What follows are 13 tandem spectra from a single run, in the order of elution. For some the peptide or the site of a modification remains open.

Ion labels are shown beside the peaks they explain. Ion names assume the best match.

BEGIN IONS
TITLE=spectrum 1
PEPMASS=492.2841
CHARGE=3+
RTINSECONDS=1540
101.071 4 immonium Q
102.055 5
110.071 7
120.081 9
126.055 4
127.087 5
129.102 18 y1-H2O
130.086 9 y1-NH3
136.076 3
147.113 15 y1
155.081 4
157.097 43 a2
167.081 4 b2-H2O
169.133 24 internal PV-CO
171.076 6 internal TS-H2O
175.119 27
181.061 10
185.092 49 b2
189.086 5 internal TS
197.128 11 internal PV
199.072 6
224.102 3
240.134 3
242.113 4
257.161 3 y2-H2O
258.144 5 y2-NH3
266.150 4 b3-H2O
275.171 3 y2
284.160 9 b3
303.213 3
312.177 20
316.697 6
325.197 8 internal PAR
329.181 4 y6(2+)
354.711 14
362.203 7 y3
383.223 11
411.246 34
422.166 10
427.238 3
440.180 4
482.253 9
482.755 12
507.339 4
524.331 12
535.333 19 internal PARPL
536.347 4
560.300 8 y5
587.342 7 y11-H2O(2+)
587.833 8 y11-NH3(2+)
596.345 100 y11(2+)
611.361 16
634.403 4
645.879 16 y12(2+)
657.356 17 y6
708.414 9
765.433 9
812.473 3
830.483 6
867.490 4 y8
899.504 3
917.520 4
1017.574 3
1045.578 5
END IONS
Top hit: SPVPARPLPPTSQK (very strong)
Modifications: none
Calculated monoisotopic mass: 1473.8304 Da
Backbone bonds with an ion: 8 of 13
Organism: Mus musculus

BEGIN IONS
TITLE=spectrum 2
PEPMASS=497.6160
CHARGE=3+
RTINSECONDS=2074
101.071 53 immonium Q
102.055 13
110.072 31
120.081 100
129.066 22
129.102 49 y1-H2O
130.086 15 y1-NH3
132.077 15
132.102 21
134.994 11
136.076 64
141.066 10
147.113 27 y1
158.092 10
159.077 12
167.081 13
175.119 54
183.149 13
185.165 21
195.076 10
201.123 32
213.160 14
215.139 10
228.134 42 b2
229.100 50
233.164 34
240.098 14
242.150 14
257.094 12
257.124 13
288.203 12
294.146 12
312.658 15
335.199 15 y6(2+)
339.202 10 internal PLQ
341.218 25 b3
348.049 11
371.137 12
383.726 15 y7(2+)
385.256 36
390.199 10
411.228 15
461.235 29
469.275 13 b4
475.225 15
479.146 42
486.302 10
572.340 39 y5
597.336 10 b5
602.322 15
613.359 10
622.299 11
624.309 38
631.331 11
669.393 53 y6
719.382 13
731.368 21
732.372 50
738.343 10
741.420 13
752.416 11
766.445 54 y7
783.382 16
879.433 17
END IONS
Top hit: INLQQQPPPLQSK (very strong)
Modifications: none
Calculated monoisotopic mass: 1489.8253 Da
Backbone bonds with an ion: 8 of 12
Organism: Mus musculus

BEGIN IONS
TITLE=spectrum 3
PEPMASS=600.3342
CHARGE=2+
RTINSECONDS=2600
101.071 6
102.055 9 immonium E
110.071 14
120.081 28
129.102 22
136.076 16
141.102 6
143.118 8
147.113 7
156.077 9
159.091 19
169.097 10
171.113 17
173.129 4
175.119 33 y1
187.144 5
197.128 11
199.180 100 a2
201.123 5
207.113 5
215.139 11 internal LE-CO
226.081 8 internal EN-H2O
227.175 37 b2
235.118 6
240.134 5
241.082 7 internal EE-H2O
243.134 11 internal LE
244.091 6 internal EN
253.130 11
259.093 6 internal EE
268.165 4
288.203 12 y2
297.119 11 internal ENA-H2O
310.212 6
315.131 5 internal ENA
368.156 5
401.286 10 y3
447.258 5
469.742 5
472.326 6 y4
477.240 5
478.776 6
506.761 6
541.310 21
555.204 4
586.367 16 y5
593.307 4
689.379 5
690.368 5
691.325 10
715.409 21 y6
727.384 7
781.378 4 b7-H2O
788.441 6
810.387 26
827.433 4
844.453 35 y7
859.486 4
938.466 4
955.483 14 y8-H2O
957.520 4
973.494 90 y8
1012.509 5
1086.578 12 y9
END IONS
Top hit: LLEEENALLR (very strong)
Modifications: none
Calculated monoisotopic mass: 1198.6558 Da
Backbone bonds with an ion: 9 of 9
Organism: Mus musculus

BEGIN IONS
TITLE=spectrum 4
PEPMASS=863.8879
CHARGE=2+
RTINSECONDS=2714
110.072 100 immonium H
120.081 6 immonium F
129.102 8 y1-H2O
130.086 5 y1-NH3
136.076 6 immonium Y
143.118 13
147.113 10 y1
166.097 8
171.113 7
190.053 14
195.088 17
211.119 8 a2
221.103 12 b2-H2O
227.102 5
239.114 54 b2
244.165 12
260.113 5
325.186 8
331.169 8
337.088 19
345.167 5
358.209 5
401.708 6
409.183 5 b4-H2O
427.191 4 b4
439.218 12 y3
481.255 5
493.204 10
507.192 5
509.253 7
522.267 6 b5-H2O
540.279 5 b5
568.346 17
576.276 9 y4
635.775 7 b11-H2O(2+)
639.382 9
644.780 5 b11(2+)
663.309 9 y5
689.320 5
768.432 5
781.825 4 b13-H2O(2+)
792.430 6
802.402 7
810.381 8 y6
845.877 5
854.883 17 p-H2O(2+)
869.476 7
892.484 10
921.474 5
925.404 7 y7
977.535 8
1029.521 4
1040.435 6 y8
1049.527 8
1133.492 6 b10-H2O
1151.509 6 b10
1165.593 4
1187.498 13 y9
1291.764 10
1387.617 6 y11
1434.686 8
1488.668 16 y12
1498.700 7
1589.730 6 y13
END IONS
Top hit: HTTSIFDDFSHYEK (very strong)
Modifications: none
Calculated monoisotopic mass: 1725.7635 Da
Backbone bonds with an ion: 12 of 13

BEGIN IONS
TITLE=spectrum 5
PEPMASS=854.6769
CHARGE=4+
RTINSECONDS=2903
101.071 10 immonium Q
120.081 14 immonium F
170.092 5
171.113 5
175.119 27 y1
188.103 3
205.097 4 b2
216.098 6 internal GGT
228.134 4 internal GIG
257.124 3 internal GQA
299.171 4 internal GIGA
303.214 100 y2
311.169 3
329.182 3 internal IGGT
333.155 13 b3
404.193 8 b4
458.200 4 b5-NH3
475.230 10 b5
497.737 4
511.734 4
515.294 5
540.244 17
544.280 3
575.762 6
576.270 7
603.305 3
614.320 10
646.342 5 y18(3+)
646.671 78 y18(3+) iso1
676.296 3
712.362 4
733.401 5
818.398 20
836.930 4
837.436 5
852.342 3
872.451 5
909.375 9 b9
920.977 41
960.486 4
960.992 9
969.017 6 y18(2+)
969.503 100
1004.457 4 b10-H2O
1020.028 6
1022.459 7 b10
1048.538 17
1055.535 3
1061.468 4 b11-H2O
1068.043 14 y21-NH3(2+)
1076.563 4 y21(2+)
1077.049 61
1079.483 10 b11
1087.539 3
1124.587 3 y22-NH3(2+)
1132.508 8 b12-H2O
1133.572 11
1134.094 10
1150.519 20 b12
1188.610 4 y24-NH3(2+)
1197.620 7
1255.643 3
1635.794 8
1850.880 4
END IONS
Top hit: FGQAATM(ox)EGIGAIGGTPPAFNRPAPGAEFAPNKR as its M+1 isotope (strong)
Modifications: oxidation on M7
Calculated monoisotopic mass: 3413.6939 Da
Backbone bonds with an ion: 12 of 33

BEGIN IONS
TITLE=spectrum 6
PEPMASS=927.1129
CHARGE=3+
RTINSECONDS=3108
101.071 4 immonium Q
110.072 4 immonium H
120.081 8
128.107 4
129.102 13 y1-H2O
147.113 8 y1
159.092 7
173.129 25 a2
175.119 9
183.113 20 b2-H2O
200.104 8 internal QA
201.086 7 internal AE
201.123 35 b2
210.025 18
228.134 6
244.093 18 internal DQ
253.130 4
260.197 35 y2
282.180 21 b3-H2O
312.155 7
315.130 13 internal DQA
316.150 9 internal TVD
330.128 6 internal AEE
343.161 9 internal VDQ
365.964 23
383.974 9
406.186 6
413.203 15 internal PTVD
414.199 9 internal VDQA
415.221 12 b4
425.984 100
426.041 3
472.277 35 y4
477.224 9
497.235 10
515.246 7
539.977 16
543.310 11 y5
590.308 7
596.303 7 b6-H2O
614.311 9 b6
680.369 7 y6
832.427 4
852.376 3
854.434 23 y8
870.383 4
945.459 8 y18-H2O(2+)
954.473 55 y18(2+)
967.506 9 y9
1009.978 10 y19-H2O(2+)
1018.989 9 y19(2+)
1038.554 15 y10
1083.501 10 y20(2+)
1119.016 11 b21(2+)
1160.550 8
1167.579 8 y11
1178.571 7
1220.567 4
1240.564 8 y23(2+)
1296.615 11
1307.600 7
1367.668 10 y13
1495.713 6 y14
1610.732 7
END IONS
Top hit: VTVDQAEEPTVDQAEEAISSHAPDLK (very strong)
Modifications: none
Calculated monoisotopic mass: 2778.3196 Da
Backbone bonds with an ion: 17 of 25
Organism: Mus musculus

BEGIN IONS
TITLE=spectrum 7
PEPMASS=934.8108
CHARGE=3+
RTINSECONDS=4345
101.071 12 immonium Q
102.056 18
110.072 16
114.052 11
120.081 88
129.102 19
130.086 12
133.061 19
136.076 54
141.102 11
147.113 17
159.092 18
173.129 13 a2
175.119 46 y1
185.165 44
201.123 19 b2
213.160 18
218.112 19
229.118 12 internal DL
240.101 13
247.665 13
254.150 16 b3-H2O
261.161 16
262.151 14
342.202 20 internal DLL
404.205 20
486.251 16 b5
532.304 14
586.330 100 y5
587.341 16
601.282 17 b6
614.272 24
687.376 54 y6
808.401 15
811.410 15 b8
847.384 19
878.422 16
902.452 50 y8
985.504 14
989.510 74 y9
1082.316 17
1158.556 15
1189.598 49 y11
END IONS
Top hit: LSADVDPLSVQM(ox)DLLSLSSQTPSLNR (strong)
Modifications: oxidation on M12
Calculated monoisotopic mass: 2801.4117 Da
Backbone bonds with an ion: 10 of 25
Organism: Mus musculus

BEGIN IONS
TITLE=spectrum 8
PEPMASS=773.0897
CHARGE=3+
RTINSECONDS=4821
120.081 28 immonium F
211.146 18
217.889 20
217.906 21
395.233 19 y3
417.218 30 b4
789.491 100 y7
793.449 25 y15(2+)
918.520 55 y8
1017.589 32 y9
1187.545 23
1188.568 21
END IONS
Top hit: GVIM(ox)VTDPPFGGLVEPLAITFK (strong)
Modifications: oxidation on M4
Calculated monoisotopic mass: 2316.2439 Da
Backbone bonds with an ion: 6 of 21
Organism: Mus musculus

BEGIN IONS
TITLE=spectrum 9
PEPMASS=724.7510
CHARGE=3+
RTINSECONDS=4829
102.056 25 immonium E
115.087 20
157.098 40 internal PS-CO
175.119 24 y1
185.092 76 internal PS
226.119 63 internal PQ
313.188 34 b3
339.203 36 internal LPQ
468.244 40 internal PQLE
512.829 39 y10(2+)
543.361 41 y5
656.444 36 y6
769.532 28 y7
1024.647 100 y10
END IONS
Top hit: QALPQLEPSPSPSALLALLAR (strong)
Modifications: none
Calculated monoisotopic mass: 2171.2314 Da
Backbone bonds with an ion: 6 of 20
Organism: Mus musculus

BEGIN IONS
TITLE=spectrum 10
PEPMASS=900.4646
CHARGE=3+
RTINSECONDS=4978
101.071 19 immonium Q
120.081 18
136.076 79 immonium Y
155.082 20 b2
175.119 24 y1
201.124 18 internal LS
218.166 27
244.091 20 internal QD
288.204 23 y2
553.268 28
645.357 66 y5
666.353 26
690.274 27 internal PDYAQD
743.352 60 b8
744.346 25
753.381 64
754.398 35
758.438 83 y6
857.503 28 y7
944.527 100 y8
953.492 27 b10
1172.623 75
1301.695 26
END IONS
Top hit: GPLSSSDVPLPDYAQDLSVIEEVIR (strong)
Modifications: none
Calculated monoisotopic mass: 2698.3701 Da
Backbone bonds with an ion: 9 of 24
Organism: Mus musculus

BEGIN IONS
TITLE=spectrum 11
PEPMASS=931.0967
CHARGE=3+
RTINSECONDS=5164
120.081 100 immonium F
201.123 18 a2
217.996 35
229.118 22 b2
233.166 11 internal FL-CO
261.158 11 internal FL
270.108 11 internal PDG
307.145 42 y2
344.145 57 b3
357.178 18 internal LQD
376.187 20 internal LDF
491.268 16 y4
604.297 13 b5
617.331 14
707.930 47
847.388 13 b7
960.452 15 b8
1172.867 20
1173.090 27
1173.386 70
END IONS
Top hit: DLDFLQDIPDGLFLDADM(ox)YSALC(cam)K (strong)
Modifications: oxidation on M18 and carbamidomethylation on C23
Calculated monoisotopic mass: 2790.2768 Da
Backbone bonds with an ion: 7 of 23
Organism: Mus musculus

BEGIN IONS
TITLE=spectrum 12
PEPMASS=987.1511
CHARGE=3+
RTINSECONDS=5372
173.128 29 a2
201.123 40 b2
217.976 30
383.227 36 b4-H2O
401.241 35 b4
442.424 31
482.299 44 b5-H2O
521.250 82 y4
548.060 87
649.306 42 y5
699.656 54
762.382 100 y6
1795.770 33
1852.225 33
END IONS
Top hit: SLLSVFEEDAGTLTDYTNQLLQAM(ox)QR (weak)

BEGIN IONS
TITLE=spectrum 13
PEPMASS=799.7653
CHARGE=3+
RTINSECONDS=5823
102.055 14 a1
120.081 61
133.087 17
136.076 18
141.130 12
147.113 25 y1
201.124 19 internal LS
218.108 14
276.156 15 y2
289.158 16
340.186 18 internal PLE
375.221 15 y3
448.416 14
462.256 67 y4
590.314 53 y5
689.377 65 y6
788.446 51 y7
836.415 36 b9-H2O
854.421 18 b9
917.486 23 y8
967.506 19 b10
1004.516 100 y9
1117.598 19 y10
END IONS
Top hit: EGSPLEGLALLEALSEVVQSVEK (very strong)
Modifications: none
Calculated monoisotopic mass: 2396.2686 Da
Backbone bonds with an ion: 12 of 22
Organism: Mus musculus

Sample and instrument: Source organism: Mus musculus. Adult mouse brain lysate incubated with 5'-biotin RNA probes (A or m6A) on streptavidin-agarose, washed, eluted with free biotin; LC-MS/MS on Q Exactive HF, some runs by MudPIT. Sample conditions: material: brain lysate; extract: RNA pulldown eluate (biotin elution). The protein sample was treated with trypsin for digestion. Tandem mass spectra were obtained on Q Exactive HF.